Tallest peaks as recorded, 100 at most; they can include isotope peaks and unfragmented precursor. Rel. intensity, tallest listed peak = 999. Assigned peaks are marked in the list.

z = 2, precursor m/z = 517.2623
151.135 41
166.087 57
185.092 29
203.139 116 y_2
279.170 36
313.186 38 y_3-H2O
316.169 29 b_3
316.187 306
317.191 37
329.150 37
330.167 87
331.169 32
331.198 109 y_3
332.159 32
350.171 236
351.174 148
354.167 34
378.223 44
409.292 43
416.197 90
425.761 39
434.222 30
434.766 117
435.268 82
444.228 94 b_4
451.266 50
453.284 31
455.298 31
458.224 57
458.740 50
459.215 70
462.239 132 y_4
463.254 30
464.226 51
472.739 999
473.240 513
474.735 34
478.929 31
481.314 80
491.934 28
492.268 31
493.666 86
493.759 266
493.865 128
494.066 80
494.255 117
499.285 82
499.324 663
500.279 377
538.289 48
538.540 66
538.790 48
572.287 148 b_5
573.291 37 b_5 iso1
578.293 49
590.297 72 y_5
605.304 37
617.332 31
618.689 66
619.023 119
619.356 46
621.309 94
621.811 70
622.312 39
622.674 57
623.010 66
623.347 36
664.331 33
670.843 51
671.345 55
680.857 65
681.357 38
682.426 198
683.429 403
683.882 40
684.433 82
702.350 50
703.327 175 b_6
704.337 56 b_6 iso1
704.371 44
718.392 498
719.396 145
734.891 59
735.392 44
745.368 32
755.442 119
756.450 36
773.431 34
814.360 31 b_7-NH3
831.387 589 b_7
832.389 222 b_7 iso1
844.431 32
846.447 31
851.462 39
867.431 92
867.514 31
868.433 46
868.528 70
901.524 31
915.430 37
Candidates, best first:
* MLAQQMQLA (99%)
Chemical formula: C43H76N12O13S2
Calculated monoisotopic mass: 1032.5096 Da
Precursor mass error: +0.4 ppm
Share of listed intensity explained: 17%
From protein: Muscleblind-like protein 1 (MBNL1, Q9NR56)
Protein positions: 95-103
Protein's organism: Homo sapiens
Measured neutral mass: 1032.510 Da

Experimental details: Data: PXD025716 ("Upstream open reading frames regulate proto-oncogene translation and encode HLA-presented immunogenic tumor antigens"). The sample comes from Homo sapiens. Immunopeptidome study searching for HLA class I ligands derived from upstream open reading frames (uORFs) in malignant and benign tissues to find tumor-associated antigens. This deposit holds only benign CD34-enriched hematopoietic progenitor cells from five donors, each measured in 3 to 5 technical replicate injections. The sample: material: CD34-enriched hematopoietic progenitor cells from mobilized blood; clinical group: benign (no hematological malignancy); extract: HLA class I peptides (W6/32 immunoaffinity); method: nano-LC-MS/MS, Orbitrap Fusion Lumos, CID, positive. A protease was not used on the sample before the peptides were measured. The fragmentation method was CID.